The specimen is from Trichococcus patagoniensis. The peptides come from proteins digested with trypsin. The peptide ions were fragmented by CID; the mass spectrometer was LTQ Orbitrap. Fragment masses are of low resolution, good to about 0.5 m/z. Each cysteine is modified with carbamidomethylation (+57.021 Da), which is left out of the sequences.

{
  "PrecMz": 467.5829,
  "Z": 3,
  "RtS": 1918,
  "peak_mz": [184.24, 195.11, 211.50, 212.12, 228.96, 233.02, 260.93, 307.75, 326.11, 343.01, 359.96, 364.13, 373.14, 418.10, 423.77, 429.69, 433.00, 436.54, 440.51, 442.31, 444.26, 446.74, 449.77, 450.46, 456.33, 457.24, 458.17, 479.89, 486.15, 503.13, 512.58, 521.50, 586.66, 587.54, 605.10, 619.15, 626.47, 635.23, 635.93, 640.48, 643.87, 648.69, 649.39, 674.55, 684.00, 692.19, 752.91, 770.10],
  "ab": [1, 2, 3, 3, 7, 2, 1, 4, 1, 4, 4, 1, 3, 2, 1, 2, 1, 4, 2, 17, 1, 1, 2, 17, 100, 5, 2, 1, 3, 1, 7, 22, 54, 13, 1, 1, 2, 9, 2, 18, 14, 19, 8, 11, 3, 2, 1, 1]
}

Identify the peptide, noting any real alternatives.
NNMQWIKLPEK
Confidence: confident

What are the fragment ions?
228.96 = b2+ | 307.75 = y5++ | 343.01 = b3-NH3+ | 359.96 = b3+ | 373.14 = y3+ | 486.15 = y4+ | 521.50 = y8++ | 586.66 = y9++ | 635.23 = y10-NH3++ or y10-H2O++ | 643.87 = y10++

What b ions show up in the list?
b2 and b3.